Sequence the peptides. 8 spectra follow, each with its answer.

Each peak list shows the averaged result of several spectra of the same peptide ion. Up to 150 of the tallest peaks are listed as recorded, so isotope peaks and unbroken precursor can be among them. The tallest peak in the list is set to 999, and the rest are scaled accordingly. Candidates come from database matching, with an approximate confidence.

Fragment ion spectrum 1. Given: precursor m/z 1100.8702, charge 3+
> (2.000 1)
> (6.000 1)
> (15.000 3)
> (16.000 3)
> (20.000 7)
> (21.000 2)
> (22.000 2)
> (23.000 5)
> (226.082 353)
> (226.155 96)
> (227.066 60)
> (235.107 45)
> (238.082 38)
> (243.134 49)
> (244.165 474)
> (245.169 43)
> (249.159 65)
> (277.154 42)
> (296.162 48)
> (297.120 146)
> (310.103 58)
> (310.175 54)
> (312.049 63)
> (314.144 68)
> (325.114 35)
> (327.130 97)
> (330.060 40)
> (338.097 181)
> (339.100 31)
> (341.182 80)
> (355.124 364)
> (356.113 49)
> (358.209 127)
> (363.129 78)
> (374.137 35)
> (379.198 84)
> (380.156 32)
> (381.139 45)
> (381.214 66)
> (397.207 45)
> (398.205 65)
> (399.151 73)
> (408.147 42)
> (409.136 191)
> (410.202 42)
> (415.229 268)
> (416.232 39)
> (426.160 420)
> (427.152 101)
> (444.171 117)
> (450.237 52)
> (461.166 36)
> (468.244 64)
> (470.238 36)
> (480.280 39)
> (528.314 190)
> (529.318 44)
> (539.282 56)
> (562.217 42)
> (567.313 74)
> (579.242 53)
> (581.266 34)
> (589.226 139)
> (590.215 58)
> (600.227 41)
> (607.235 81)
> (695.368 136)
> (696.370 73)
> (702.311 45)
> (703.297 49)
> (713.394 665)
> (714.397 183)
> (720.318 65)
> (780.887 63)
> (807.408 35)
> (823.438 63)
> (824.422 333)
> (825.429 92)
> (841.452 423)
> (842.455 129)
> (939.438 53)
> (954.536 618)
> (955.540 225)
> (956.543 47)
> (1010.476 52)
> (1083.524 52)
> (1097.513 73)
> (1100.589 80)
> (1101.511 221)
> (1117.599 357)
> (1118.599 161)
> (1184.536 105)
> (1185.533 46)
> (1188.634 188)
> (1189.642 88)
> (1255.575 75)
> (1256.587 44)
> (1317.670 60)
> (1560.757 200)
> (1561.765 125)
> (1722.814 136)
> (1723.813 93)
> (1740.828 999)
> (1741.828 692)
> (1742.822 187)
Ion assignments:
b14	1740.828
b14 iso1	1741.828
y7	713.394
y9	954.536
y2	244.165
y8	841.452
y10	1117.599
y8-NH3	824.422
y4	415.229
y9 iso1	955.540
y14	1560.757
y5	528.314
y11	1188.634
b14 iso2	1742.822
y7 iso1	714.397
y10 iso1	1118.599
b14-H2O	1722.814
y8 iso1	842.455
y3	358.209
y14 iso1	1561.765
internal ENEA	444.171
internal YY	327.130
y2-H2O	226.155
b14-H2O iso1	1723.813
y8-NH3 iso1	825.429
y11 iso1	1189.642
y3-NH3	341.182
internal QGQ	314.144
y4-NH3	398.205
internal YL-CO	249.159
y14++	780.887
y12	1317.670
y9 iso2	956.543
internal AY	235.107
y5 iso1	529.318
y2 iso1	245.169
internal YL	277.154
y4 iso1	416.232
Matches:
* TQWATWEGVLNYYKENEAYLQGQLGNPK, probability 90%
Calculated mass: 3299.5887 Da; Order not shown by the fragments: T1-K14, E15-N16, G22-Q23, P27-K28

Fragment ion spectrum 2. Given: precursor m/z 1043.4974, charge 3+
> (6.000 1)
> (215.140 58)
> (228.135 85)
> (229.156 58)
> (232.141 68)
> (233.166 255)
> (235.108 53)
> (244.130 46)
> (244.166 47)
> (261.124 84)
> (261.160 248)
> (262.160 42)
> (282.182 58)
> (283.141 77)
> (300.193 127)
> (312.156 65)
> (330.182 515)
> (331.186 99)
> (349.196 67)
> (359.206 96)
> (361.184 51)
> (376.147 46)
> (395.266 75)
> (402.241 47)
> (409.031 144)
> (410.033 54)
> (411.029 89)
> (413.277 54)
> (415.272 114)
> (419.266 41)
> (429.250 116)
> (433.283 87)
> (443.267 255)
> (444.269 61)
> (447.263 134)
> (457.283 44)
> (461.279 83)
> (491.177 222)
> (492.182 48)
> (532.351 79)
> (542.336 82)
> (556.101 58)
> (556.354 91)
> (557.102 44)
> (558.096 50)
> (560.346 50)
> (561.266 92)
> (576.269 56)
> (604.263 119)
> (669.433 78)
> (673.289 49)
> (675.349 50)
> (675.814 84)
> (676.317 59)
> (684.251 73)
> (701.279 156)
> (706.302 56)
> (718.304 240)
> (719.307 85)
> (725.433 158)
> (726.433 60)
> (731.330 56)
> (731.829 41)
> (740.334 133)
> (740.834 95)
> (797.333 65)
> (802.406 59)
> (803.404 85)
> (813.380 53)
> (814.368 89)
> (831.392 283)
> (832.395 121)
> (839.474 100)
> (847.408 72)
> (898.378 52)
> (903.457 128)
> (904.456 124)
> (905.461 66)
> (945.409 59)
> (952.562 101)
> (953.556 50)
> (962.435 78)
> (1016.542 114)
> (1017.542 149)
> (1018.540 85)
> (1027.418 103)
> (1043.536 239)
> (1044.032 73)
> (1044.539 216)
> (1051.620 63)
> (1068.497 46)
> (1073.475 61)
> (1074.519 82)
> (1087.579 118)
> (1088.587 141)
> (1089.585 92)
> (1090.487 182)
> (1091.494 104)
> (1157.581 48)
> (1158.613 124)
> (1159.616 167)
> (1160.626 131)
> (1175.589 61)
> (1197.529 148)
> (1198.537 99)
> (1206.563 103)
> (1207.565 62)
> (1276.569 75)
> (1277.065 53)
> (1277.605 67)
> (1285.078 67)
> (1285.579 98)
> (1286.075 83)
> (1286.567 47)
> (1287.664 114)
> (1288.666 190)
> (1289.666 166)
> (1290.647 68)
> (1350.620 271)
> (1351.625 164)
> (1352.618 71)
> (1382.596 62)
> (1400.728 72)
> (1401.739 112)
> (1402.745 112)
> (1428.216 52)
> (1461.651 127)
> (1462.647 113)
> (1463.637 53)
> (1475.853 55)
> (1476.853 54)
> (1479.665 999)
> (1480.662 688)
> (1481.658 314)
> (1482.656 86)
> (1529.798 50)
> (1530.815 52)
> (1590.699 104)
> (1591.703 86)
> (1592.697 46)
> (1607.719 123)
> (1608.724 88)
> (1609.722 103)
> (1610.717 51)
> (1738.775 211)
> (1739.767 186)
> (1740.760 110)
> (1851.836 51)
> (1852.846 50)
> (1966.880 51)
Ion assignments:
b13-H2O++	718.304
y11 iso1	1159.616
y10 iso1	1088.587
y11 iso2	1160.626
y8	903.457
y8 iso1	904.456
y11	1158.613
y10	1087.579
y12	1287.664
y9	1016.542
y13 iso2	1402.745
y13 iso1	1401.739
y5	561.266
y10 iso2	1089.585
y13	1400.728
y2	232.141
y8 iso2	905.461
y7	802.406
y25++	1428.216
y3	361.184
Matches:
* TGDALFSLRC[+57.0215]DC[+57.0215]GFQLEAALTQIAEEGR, probability 90%
Calculated mass: 3127.4703 Da; Taxon: Escherichia coli; Order not shown by the fragments: T1-D3, A4-Q15, Q22-I23, A24-E25, G27-R28

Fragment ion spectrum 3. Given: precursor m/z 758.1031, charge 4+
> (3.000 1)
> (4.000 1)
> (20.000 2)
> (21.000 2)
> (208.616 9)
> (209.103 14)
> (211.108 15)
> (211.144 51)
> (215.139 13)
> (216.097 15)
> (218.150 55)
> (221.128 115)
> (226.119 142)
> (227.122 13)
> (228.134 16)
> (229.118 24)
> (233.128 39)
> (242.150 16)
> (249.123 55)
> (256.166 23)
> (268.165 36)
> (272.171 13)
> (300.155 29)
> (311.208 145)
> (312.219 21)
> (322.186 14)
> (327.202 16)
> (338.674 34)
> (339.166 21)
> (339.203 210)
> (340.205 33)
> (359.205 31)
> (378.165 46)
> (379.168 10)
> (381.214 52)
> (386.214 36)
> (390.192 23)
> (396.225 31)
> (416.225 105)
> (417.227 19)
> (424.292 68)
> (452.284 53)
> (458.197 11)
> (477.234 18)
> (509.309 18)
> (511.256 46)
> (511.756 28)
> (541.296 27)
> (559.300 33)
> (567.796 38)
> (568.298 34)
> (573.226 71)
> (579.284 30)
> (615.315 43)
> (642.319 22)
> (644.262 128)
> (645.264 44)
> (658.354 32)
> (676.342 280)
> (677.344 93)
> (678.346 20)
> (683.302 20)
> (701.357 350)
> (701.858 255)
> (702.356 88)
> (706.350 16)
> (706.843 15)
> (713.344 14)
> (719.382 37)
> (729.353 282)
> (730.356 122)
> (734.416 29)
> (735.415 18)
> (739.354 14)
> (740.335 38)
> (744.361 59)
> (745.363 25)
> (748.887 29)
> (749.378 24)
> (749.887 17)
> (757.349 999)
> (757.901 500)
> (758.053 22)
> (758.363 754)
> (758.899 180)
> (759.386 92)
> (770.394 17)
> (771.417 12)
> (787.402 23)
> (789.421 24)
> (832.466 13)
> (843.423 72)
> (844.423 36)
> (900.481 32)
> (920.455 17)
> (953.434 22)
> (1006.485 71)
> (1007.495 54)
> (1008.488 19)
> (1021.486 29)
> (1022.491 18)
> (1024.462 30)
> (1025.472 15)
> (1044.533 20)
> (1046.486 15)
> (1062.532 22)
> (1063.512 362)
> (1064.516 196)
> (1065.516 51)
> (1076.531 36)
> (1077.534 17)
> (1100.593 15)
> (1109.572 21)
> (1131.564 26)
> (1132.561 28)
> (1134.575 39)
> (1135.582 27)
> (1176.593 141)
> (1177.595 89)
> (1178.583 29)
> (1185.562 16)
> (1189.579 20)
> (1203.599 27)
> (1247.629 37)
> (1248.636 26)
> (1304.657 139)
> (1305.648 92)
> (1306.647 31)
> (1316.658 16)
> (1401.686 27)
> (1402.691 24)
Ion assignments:
y6	676.342
a2	221.128
y4	416.225
y6 iso1	677.344
b2	249.123
b3	378.165
y7-H2O++	386.214
y6++	338.674
y5	579.284
y7	789.421
y6 iso2	678.346
y4 iso1	417.227
b4	477.234
y8	920.455
y12-H2O++	713.344
y7-H2O	771.417
b3 iso1	379.168
y4++	208.616
Matches:
* TFEVTEDESKEKYYC[+57.0215]LSMLPYPSGR, probability 90%
Calculated mass: 3028.3834 Da; Taxon: Escherichia coli; Order not shown by the fragments: T1-F2, T5-S17, P22-R25

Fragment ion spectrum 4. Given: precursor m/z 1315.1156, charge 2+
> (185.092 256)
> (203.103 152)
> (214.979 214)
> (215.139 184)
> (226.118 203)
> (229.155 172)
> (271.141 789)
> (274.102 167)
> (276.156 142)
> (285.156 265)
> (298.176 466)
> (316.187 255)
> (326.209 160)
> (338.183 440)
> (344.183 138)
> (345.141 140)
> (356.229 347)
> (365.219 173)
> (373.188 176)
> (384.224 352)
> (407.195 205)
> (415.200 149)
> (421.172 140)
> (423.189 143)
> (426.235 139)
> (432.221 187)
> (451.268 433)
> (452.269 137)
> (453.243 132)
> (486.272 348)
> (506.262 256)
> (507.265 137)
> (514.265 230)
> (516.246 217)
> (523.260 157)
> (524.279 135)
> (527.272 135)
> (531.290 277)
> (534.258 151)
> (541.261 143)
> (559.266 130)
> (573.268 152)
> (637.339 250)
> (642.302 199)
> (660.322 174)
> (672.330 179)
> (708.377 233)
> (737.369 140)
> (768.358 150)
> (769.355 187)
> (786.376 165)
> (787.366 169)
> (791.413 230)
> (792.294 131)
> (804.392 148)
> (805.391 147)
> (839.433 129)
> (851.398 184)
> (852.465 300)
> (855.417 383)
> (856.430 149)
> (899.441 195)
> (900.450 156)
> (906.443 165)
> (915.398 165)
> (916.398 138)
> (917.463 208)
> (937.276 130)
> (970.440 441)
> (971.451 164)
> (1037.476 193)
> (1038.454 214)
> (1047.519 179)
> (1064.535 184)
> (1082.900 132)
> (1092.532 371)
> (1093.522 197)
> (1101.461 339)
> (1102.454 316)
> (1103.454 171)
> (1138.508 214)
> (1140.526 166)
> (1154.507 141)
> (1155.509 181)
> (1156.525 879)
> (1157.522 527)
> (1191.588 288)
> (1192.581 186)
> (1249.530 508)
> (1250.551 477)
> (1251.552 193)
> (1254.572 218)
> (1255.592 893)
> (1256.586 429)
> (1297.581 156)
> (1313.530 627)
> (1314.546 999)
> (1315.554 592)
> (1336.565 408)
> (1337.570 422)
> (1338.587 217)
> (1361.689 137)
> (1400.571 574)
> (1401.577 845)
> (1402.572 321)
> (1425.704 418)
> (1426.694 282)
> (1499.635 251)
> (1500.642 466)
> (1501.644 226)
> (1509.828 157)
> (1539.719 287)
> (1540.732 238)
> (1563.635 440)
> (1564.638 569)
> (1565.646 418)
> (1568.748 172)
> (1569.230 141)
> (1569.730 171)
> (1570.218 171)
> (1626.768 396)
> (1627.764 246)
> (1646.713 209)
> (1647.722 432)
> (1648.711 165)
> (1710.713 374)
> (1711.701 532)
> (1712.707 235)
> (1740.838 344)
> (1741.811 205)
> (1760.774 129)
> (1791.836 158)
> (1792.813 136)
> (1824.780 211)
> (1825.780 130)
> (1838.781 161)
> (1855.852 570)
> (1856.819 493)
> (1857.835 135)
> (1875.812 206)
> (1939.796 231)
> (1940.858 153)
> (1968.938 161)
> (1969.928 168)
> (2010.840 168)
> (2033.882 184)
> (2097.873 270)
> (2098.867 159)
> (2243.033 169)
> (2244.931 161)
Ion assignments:
y9	1255.592
y8	1156.525
y8 iso1	1157.522
y15	1856.819
b3-H2O	298.176
y7	970.440
y2	338.183
y3	451.268
y9 iso1	1256.586
y11	1425.704
y13	1626.768
y6	855.417
y8-CH4SO	1092.532
internal NGIV	384.224
y9-CH4SO	1191.588
y12	1539.719
y11 iso1	1426.694
internal NGI	285.156
b2-H2O	185.092
b3	316.187
y4	637.339
y13 iso1	1627.764
y12 iso1	1540.732
y5	708.377
y6-CH4SO	791.413
internal IVWD	514.265
y8-H2O	1138.508
y14	1741.811
b7-H2O	642.302
y8-CH4SO iso1	1093.522
y9-CH4SO iso1	1192.581
b7	660.322
y19	2243.033
internal GDT	274.102
y7-CH4SO	906.443
y7 iso1	971.451
y15-H2O	1838.781
b2	203.103
y6 iso1	856.430
b6-H2O	541.261
internal AGDT	345.141
b5-H2O	426.235
y3 iso1	452.269
y11-CH4SO	1361.689
y15-CH4SO	1792.813
b18-CH4SO	1857.835
b6	559.266
Matches:
* TTLAGDTLDN[+0.9840]SNGIVWDM[+15.9949]AWLYR, probability 90%
* TTLAGDTLDNSN[+0.9840]GIVWDM[+15.9949]AWLYR, probability 5%
Same sequence; the site is what is uncertain.
Calculated mass: 2628.2166 Da; Taxon: Escherichia coli; Order not shown by the fragments: G5-D6, G13-I14, Y22-R23

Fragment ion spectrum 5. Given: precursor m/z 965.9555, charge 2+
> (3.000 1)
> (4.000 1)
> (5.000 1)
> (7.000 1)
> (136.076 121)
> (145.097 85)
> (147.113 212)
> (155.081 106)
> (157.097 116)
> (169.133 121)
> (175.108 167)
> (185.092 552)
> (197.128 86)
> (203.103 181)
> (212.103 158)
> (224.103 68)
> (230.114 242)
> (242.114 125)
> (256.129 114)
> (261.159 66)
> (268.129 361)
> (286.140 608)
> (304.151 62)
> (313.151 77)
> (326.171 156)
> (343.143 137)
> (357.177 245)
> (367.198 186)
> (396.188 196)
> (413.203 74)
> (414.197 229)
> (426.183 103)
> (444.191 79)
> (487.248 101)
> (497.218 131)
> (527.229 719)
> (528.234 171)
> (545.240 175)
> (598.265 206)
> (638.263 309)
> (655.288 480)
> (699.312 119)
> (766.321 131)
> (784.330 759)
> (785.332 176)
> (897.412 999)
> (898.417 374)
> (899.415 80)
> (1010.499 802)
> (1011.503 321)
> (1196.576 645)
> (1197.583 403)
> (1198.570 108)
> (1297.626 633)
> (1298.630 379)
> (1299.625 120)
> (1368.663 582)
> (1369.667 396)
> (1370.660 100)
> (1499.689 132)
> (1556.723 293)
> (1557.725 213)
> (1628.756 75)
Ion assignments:
y7	897.412
y8	1010.499
y6	784.330
y4	527.229
y9	1196.576
y10	1297.626
b3-H2O	286.140
y11	1368.663
b2-H2O	185.092
y5	655.288
y9 iso1	1197.583
y11 iso1	1369.667
y10 iso1	1298.630
y7 iso1	898.417
y8 iso1	1011.503
y5-NH3	638.263
y13	1556.723
b4-H2O	357.177
internal TAG	230.114
b5-H2O	414.197
y13 iso1	1557.725
y1	147.113
y3	367.198
b2	203.103
y6 iso1	785.332
b6-H2O	545.240
y4 iso1	528.234
a2	175.108
internal TAG-H2O	212.103
y6-H2O	766.321
imm(Y)	136.076
y10 iso2	1299.625
y9 iso2	1198.570
y11 iso2	1370.660
y7 iso2	899.415
b3	304.151
Matches:
* TTTAGMATWILEQC[+57.0215]GYK, probability 99%
Calculated mass: 1929.8965 Da; Taxon: Escherichia coli; Order not shown by the fragments: G5-M6, G15-Y16

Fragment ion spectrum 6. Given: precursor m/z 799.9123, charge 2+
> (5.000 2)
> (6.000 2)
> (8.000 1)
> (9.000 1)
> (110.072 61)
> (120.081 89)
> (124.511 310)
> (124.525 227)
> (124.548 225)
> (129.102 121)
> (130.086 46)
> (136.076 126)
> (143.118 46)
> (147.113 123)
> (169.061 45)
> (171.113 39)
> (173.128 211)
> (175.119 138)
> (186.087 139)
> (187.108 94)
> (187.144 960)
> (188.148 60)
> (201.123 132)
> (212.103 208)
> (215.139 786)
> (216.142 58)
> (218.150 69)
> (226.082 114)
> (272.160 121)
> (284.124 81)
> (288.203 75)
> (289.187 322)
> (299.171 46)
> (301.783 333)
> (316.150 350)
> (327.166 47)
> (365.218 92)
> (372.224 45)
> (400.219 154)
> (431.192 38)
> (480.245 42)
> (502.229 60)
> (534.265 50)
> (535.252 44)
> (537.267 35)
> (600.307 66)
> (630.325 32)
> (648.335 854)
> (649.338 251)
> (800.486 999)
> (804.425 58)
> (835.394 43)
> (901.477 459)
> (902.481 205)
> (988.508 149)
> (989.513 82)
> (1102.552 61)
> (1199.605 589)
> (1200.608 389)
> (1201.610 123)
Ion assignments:
a2	187.144
y6	648.335
b2	215.139
y12	1199.605
y9	901.477
y12 iso1	1200.608
y6 iso1	649.338
internal PN	212.103
y9 iso1	902.481
b4	400.219
y10	988.508
internal GQ	186.087
y2-NH3	201.123
y12 iso2	1201.610
y1	147.113
y1-H2O	129.102
b3	272.160
y3	365.218
imm(F)	120.081
y10 iso1	989.513
internal PAD	284.124
y2	218.150
y12++	600.307
y11	1102.552
internal PADFA	502.229
a2 iso1	188.148
b2 iso1	216.142
y8	804.425
internal LGQ	299.171
internal LG-CO	143.118
y1-NH3	130.086
a4	372.224
b9-NH3	835.394
y4	480.245
internal LG	171.113
internal PADF	431.192
internal PGVPAD	537.267
y6-H2O	630.325
Matches:
* TLGQPNSPGVPADFAK, probability 99%
Calculated mass: 1597.8100 Da; Taxon: Escherichia coli; Order not shown by the fragments: T1-L2, G9-V10, P11-A12

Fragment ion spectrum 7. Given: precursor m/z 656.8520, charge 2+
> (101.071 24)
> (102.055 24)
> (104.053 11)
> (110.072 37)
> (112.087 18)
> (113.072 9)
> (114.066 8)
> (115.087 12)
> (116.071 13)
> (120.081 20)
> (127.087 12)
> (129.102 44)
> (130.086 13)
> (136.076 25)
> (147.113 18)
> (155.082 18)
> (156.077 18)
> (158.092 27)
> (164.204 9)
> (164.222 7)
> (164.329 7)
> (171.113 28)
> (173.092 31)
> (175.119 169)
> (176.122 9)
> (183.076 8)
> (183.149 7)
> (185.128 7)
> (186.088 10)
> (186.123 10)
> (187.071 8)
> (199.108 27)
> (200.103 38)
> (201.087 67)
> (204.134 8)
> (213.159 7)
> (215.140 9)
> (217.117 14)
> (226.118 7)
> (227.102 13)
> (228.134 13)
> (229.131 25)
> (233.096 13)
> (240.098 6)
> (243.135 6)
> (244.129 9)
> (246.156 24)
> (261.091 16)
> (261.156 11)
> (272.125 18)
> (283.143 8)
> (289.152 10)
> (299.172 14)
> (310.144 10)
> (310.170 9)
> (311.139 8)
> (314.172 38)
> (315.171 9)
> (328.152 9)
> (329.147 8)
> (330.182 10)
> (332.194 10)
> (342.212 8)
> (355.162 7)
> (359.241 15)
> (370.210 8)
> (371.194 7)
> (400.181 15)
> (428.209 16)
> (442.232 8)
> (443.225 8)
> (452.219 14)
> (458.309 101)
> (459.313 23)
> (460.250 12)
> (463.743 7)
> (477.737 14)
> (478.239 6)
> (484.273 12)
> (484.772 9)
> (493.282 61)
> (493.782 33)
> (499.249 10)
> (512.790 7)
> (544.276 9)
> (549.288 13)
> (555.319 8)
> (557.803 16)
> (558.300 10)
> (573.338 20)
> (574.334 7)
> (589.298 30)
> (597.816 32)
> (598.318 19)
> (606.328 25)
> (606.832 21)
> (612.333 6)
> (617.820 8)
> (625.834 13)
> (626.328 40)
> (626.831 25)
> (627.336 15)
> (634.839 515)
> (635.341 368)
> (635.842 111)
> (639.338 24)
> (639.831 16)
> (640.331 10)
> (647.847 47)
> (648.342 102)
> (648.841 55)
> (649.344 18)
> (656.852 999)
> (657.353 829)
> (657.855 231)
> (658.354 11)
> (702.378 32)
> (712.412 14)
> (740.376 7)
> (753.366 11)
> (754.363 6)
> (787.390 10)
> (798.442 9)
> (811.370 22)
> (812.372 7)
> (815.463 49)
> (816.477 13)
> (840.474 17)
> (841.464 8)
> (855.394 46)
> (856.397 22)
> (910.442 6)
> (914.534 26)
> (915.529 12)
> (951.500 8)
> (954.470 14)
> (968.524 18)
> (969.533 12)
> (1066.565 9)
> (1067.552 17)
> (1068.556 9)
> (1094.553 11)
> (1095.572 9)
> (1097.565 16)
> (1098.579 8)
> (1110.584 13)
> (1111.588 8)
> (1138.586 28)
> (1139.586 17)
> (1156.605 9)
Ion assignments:
prec++	656.852
prec++ iso1	657.353
prec++ iso2	657.855
y1	175.119
prec-NH3++	648.342
y4	458.309
y8++	493.282
prec-NH3++ iso1	648.841
prec-H2O++	647.847
b7	855.394
y8++ iso1	493.782
y10-NH3++	597.816
b10	1138.586
a2	171.113
y1-NH3	158.092
b2	199.108
y2-NH3	229.131
y10++	606.328
y2	246.156
imm(Q)	101.071
imm(E)	102.055
y4 iso1	459.313
b7 iso1	856.397
y10++ iso1	606.832
y5	573.338
y10-NH3++ iso1	598.318
y8-NH3	968.524
prec-NH3++ iso2	649.344
imm(R-NH3)	112.087
b9	1067.552
b10 iso1	1139.586
y7-NH3	840.474
y9-NH3	1097.565
y9++	557.803
y3	359.241
y6-NH3	712.412
b8++	477.737
b8	954.470
a10	1110.584
y9-NH3++	549.288
y8-NH3 iso1	969.533
y8-H2O++	484.273
prec++ iso3	658.354
b3-H2O	310.144
y9++ iso1	558.300
b3	328.152
y8-H2O++ iso1	484.772
b9 iso1	1068.556
y1 iso1	176.122
y7-NH3 iso1	841.464
a10 iso1	1111.588
y3-NH3	342.212
y9-NH3 iso1	1098.579
y5 iso1	574.334
internal PEQ	355.162
b6	740.376
b8++ iso1	478.239
Matches:
* TPEQQRDVIAR, probability 99%
Calculated mass: 1311.6895 Da; Taxon: Escherichia coli; Order not shown by the fragments: Q4-R6

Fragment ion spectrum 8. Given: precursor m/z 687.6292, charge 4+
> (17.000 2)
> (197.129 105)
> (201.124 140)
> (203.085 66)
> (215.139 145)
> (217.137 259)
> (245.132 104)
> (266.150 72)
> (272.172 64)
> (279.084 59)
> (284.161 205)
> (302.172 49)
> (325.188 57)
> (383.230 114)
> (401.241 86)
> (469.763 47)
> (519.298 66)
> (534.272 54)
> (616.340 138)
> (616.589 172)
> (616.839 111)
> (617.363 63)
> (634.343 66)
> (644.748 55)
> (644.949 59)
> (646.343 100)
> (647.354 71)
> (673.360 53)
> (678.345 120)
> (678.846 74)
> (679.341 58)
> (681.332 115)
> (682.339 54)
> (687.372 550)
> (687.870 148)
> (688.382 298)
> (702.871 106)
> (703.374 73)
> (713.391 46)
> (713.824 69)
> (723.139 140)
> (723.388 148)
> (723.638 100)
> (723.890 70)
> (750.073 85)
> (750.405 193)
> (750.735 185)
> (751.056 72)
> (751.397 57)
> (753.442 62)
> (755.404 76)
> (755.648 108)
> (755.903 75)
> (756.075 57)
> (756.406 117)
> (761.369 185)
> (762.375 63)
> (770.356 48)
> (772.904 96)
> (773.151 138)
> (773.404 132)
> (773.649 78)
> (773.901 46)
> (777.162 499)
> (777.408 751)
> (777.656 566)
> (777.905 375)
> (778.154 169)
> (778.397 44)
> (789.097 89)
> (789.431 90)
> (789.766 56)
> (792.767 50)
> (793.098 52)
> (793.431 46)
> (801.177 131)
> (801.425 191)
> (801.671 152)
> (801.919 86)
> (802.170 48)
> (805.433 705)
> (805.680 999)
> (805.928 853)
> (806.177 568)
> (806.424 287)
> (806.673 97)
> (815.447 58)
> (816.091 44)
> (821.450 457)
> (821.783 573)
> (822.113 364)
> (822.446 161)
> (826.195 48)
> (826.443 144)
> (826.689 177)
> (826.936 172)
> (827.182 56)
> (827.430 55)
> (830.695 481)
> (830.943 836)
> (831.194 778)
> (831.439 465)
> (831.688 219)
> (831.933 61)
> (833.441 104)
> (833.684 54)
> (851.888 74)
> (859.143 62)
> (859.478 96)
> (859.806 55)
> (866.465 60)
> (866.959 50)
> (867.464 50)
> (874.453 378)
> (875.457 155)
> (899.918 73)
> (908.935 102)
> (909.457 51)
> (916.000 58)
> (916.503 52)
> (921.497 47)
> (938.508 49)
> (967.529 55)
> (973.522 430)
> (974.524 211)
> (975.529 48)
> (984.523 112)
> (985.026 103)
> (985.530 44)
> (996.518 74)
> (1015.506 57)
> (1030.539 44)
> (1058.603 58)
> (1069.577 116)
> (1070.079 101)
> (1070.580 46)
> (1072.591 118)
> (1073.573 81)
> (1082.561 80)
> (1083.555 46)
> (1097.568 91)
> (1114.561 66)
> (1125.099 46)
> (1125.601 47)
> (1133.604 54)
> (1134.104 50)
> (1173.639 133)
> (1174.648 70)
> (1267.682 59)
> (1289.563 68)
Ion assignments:
y22+++ iso1	821.783
y22+++	821.450
y22+++ iso2	822.113
y22++++ iso1	616.589
y22+++ iso3	822.446
y22++++	616.340
y20+++ iso1	756.406
y19++	1069.577
b4	383.230
y17++	984.523
y22++++ iso2	616.839
y12++	702.871
y17++ iso1	985.026
y19++ iso1	1070.079
y23+++ iso1	859.478
y21+++ iso1	789.431
y21+++	789.097
y9	1082.561
y12++ iso1	703.374
y11++	634.343
y23+++	859.143
y6	753.442
y15++	866.465
y11	1267.682
y16++	916.000
y20+++	756.075
y21+++ iso2	789.766
y23+++ iso2	859.806
y8	967.529
y20++	1133.604
prec+++	916.503
y15++ iso1	866.959
y20++ iso1	1134.104
y15++ iso2	867.464
y20-NH3++ iso1	1125.601
y19++ iso2	1070.580
y9 iso1	1083.555
y20-NH3++	1125.099
y19+++	713.391
y17++ iso2	985.530
Matches:
* TALPVQGLHVDLVHGKDDVAELHKR, probability 90%
Calculated mass: 2746.4878 Da; Taxon: Escherichia coli; Order not shown by the fragments: T1-A2, G7-L8, D11-V13, G15-K16, D18-V19, A20-R25

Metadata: The sample was sourced from Escherichia coli. Fragmented by HCD.